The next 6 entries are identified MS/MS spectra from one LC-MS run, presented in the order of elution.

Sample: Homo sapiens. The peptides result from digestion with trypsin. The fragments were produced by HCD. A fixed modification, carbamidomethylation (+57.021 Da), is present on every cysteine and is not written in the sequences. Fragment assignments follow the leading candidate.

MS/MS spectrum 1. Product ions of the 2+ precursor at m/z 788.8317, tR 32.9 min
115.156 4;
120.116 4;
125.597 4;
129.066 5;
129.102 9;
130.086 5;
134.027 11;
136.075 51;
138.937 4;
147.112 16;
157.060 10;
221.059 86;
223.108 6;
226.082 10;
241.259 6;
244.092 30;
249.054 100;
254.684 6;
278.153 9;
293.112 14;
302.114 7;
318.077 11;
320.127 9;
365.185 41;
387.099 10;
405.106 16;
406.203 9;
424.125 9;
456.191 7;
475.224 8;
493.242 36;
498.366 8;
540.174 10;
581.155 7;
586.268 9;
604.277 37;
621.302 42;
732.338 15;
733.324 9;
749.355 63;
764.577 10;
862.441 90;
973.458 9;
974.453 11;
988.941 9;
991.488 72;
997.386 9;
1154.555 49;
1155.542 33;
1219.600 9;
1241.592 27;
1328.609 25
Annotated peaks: 129.102 [y1-H2O], 130.086 [y1-NH3], 136.075 [Imm-Y], 147.112 [y1], 278.153 [y2], 293.112 [internal YE], 365.185 [y3], 493.242 [y4], 604.277 [y5-NH3], 621.302 [y5], 732.338 [y6-NH3], 749.355 [y6], 862.441 [y7], 974.453 [y8-NH3], 991.488 [y8], 1154.555 [y9], 1241.592 [y10], 1328.609 [y11]
Best candidate: SCSSYELQQQSMK isolated at M+1 (0.90)
Modifications: only the fixed ones
Chemical formula: C63H102N18O25S2
Share of listed intensity explained: 55%
From protein: Muscarinic acetylcholine receptor M3 (CHRM3, P20309)

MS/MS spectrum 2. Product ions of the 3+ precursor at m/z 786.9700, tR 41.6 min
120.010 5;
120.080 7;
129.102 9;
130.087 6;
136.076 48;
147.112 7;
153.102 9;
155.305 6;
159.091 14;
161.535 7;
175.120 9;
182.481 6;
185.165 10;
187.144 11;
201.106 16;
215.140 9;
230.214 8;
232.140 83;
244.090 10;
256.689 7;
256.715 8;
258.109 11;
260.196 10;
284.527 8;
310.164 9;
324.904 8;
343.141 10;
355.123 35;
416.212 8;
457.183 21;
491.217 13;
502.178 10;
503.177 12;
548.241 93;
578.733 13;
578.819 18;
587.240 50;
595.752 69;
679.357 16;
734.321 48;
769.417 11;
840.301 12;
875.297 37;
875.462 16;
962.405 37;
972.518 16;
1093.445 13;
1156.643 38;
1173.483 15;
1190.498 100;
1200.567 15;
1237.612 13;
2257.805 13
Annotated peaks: 136.076 [Imm-Y], 159.091 [Imm-W], 175.120 [y1], 232.140 [y2], 244.090 [internal DQ], 258.109 [internal QE], 343.141 [internal PMN], 355.123 [b3-H2O], 457.183 [internal PMNN], 491.217 [y5], 502.178 [b4], 548.241 [y6], 587.240 [y11-NH3^2], 595.752 [y11^2], 734.321 [y7], 875.297 [b9], 962.405 [y9], 1093.445 [y10], 1190.498 [y11]
Best candidate: EDQEGSGGDYMPMNNWGSGN(+0.98)GR (0.90)
Modifications: deamidation on N20
Chemical formula: C94H135N29O39S2
Share of listed intensity explained: 65%
From protein: Insulin receptor substrate 4 (IRS4, O14654)

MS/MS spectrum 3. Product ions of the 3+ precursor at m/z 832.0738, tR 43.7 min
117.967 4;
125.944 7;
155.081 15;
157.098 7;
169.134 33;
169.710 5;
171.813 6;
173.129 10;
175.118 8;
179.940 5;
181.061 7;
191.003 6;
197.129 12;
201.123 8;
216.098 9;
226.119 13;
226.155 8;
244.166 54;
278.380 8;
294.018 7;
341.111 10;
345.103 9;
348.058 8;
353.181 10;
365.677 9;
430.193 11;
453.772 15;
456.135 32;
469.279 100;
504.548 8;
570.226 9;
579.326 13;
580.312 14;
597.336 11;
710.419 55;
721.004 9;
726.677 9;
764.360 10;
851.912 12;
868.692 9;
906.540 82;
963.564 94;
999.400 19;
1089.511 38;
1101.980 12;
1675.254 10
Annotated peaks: 155.081 [internal GP], 169.134 [internal PV-CO], 197.129 [internal PV], 216.098 [internal SQ], 226.119 [internal QP], 226.155 [y2-H2O], 244.166 [y2], 341.111 [b3-H2O], 345.103 [internal DND], 430.193 [internal DSQV], 453.772 [y8^2], 456.135 [b4-H2O], 469.279 [y4], 580.312 [y5-NH3], 597.336 [y5], 710.419 [y6], 906.540 [y8], 963.564 [y9], 999.400 [b9-NH3]
Best candidate: EDNDLDSQVSQEGLGPVLQPQPK isolated at M+1 (0.85); something unlisted (0.15)
Modifications: none
Chemical formula: C105H169N29O41
Share of listed intensity explained: 70%
From protein: HCLS1-associated protein X-1 (HAX1, O00165)

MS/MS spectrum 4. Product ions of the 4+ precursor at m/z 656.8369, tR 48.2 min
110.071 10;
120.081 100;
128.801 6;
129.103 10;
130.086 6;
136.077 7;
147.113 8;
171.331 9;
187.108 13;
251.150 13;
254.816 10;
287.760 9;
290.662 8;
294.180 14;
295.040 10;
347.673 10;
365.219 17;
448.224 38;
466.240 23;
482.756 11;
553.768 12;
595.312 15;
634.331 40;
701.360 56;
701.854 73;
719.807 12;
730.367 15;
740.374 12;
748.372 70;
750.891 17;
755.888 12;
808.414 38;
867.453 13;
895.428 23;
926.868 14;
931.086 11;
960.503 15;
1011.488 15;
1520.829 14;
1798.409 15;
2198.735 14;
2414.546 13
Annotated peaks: 110.071 [Imm-H], 120.081 [Imm-F], 129.103 [y1-H2O], 130.086 [y1-NH3], 147.113 [y1], 251.150 [b2], 294.180 [y2], 365.219 [y3], 448.224 [b9^2], 466.240 [b5], 553.768 [b11-NH3^2], 595.312 [y5], 634.331 [b7], 701.360 [y14^2], 730.367 [b8-H2O], 748.372 [b8], 750.891 [y15^2], 808.414 [y16^2]
Best candidate: LHGGTPANFLDVGGGATVHQVTEAFK isolated at M+1 (0.90)
Modifications: none
Chemical formula: C117H179N33O36
Share of listed intensity explained: 59%
From protein: Succinate--CoA ligase [ADP-forming] subunit beta, mitochondrial (SUCLA2, Q9P2R7)

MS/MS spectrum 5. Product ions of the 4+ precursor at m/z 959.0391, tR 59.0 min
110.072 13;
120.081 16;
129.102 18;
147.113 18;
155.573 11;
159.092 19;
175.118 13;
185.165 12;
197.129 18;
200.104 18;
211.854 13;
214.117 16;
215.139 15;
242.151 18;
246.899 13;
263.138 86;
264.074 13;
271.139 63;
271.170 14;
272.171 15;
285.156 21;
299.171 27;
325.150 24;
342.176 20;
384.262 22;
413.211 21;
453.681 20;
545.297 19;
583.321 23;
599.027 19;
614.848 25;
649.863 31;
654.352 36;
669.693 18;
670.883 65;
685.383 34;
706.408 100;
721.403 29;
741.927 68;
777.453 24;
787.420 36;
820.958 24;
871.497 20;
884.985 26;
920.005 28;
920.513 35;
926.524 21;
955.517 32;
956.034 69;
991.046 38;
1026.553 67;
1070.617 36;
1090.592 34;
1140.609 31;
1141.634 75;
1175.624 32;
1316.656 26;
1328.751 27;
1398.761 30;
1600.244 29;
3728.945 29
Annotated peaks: 110.072 [Imm-H], 129.102 [y1-H2O], 147.113 [y1], 214.117 [internal AAA], 242.151 [internal LAG], 271.139 [internal AAQ], 285.156 [internal AAAA], 299.171 [internal AVQ], 342.176 [internal AAQA], 670.883 [b14^2], 706.408 [b15^2], 741.927 [b16^2], 777.453 [b17^2], 920.005 [y18^2], 920.513 [y18^2 iso1], 926.524 [b20^2], 955.517 [y19^2], 991.046 [y20^2], 1026.553 [y21^2], 1070.617 [b11], 1090.592 [y22^2], 1175.624 [y24^2], 1398.761 [y13]
Best candidate: LPVSLAGHPVVAAQAAAVQAAAAQAAVAAQAAALEQLREK isolated at M+1 (0.90)
Modifications: none
Chemical formula: C168H283N51O51
Share of listed intensity explained: 45%
From protein: AT-rich interactive domain-containing protein 3A (ARID3A, Q99856)

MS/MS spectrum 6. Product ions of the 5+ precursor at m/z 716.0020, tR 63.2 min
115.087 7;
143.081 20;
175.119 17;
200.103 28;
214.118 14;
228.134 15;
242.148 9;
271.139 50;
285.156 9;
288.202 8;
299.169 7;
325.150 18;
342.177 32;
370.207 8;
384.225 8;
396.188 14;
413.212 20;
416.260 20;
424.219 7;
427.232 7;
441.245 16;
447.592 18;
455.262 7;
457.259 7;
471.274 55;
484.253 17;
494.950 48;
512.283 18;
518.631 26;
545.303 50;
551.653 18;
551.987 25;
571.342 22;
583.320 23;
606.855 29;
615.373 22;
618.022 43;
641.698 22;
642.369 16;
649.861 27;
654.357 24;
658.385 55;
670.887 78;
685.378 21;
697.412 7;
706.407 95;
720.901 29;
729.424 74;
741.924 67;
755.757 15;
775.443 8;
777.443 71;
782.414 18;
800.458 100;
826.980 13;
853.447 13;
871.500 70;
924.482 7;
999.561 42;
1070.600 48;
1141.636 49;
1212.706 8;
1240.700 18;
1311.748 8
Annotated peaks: 115.087 [internal AA-CO], 143.081 [internal AA], 175.119 [y1], 200.103 [internal AQ], 214.118 [internal AAA], 228.134 [internal VQ], 242.148 [internal QL], 271.139 [internal AAQ], 285.156 [internal AAAA], 288.202 [y2], 299.169 [internal AVQ], 342.177 [internal AAQA], 370.207 [internal VAAQ], 416.260 [y3], 545.303 [y4], 571.342 [b12^2], 606.855 [b13^2], 658.385 [y5], 670.887 [b14^2], 706.407 [b15^2], 729.424 [y6], 741.924 [b16^2], 775.443 [b8], 777.443 [b17^2], 800.458 [y7], 826.980 [b18^2], 871.500 [y8], 999.561 [y9], 1070.600 [y10], 1141.636 [y11], 1212.706 [b13], 1240.700 [y12], 1311.748 [y13]
Best candidate: LPVSLAGHPVVAAQAAAVQAAAAQAAVAAQAAALEQLR isolated at M+1 (0.90)
Modifications: none
Chemical formula: C157H264N48O47
Share of listed intensity explained: 65%
From protein: AT-rich interactive domain-containing protein 3A (ARID3A, Q99856)